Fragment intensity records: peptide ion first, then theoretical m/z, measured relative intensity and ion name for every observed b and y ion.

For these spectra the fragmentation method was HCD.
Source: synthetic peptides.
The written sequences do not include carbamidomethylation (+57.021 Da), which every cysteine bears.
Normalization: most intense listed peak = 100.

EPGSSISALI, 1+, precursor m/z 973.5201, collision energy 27
(245.1860 3%) <y2>
(371.1561 6%) <b4>
(403.2551 4%) <y4>
(458.1881 13%) <b5>
(516.3392 4%) <y5>
(571.2722 42%) <b6>
(603.3712 4%) <y6>
(658.3043 23%) <b7>
(729.3414 71%) <b8>
(842.4254 100%) <b9>
(844.4775 13%) <y9>

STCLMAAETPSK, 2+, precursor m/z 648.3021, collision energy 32
(147.1128 9%) <y1>
(189.0870 13%) <b2>
(234.1448 11%) <y2>
(331.1976 100%) <y3>
(349.1176 30%) <b3>
(432.2453 41%) <y4>
(462.2017 12%) <b4>
(554.2623 3%) <y10(2+)>
(561.2878 14%) <y5>
(593.2422 2%) <b5>
(632.3250 36%) <y6>
(703.3621 80%) <y7>
(834.4026 92%) <y8>
(947.4866 38%) <y9>
(1107.5173 17%) <y10>

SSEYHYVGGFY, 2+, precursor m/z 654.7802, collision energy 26
(175.0713 5%) <b2>
(182.0812 100%) <y1>
(304.1139 2%) <b3>
(329.1496 32%) <y2>
(386.1711 2%) <y3>
(443.1925 6%) <y4>
(490.7090 4%) <b9(2+)>
(542.2609 2%) <y5>
(564.2433 4%) <b10(2+)>
(604.2361 17%) <b5>
(705.3243 1%) <y6>
(767.2995 29%) <b6>
(842.3832 3%) <y7>
(866.3679 44%) <b7>
(923.3893 17%) <b8>
(980.4108 72%) <b9>
(1005.4465 6%) <y8>
(1127.4792 72%) <b10>
(1134.4891 7%) <y9>

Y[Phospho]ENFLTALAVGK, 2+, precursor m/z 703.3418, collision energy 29
(147.1128 5%) <y1>
(204.1343 58%) <y2>
(303.2027 32%) <y3>
(373.0795 48%) <b2>
(374.2398 43%) <y4>
(487.1225 22%) <b3>
(487.3239 23%) <y5>
(558.3610 37%) <y6>
(634.1909 49%) <b4>
(659.4086 100%) <y7>
(747.2750 7%) <b5>
(772.4927 86%) <y8>
(848.3226 4%) <b6>
(919.3597 3%) <b7>
(919.5612 44%) <y9>
(1032.4438 3%) <b8>
(1033.6040 56%) <y10>
(1103.4810 3%) <b9>
(1162.6466 3%) <y11>
(1202.5493 1%) <b10>

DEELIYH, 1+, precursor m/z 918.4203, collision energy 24
(156.0768 19%) <y1>
(245.0768 4%) <b2>
(319.1401 100%) <y2>
(374.1194 19%) <b3>
(432.2242 23%) <y3>
(487.2035 57%) <b4>
(545.3082 9%) <y4>
(600.2875 48%) <b5>
(674.3508 6%) <y5>
(763.3509 28%) <b6>
(803.3934 9%) <y6>

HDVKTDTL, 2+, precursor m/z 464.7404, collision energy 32
(132.1019 20%) <y1>
(233.1496 46%) <y2>
(253.0931 100%) <b2>
(291.1557 12%) <b5(2+)>
(348.6692 58%) <b6(2+)>
(352.1616 42%) <b3>
(399.1931 49%) <b7(2+)>
(480.2565 17%) <b4>
(577.3192 15%) <y5>
(581.3042 16%) <b5>
(676.3876 26%) <y6>
(696.3311 40%) <b6>
(791.4146 34%) <y7>
(797.3788 6%) <b7>

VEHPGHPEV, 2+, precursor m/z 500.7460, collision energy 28
(229.1183 20%) <b2>
(344.1816 63%) <y3>
(366.1772 63%) <b3>
(377.6852 9%) <b7(2+)>
(386.6905 74%) <y7(2+)>
(442.2065 30%) <b8(2+)>
(451.2118 27%) <y8(2+)>
(463.2299 6%) <b4>
(538.2620 6%) <y5>
(635.3148 100%) <y6>
(657.3104 42%) <b6>
(754.3631 9%) <b7>
(772.3737 22%) <y7>

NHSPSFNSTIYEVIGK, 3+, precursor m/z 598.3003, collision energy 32
(147.1128 10%) <y1>
(204.1343 39%) <y2>
(252.1091 40%) <b2>
(262.1166 10%) <b5(2+)>
(317.2183 33%) <y3>
(335.6508 1%) <b6(2+)>
(339.1411 31%) <b3>
(354.7000 4%) <y6(2+)>
(392.6723 6%) <b7(2+)>
(411.2420 3%) <y7(2+)>
(416.2867 23%) <y4>
(436.1939 8%) <b4>
(505.2819 8%) <y9(2+)>
(523.2260 28%) <b5>
(545.3293 23%) <y5>
(670.2944 24%) <b6>
(708.3926 100%) <y6>
(784.3373 15%) <b7>
(821.4767 37%) <y7>
(871.3693 4%) <b8>
(922.5244 15%) <y8>
(972.4170 6%) <b9>
(1009.5565 9%) <y9>
(1085.5011 3%) <b10>
(1123.5994 2%) <y10>

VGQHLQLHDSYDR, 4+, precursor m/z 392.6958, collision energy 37
(157.0972 6%) <b2>
(175.1190 88%) <y1>
(290.1459 11%) <y2>
(396.6672 50%) <y6(2+)>
(422.2146 1%) <b4>
(428.5424 10%) <y10(3+)>
(453.2092 26%) <y3>
(465.2213 4%) <b12(3+)>
(490.2358 10%) <y12(3+)>
(517.2385 2%) <y8(2+)>
(540.2413 100%) <y4>
(573.7805 8%) <y9(2+)>
(642.3100 6%) <y10(2+)>
(655.2682 89%) <y5>
(792.3271 32%) <y6>
(905.4112 18%) <y7>
(1033.4697 11%) <y8>
(1146.5538 6%) <y9>

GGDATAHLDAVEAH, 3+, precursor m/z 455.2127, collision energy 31
(115.0502 46%) <b2>
(156.0768 100%) <y1>
(227.1139 44%) <y2>
(230.0771 61%) <b3>
(356.1565 22%) <y3>
(446.2196 67%) <y8(2+)>
(481.7382 27%) <y9(2+)>
(526.2620 15%) <y5>
(532.2620 53%) <y10(2+)>
(567.7805 41%) <y11(2+)>
(625.2940 28%) <y12(2+)>
(641.2889 35%) <y6>
(754.3730 36%) <y7>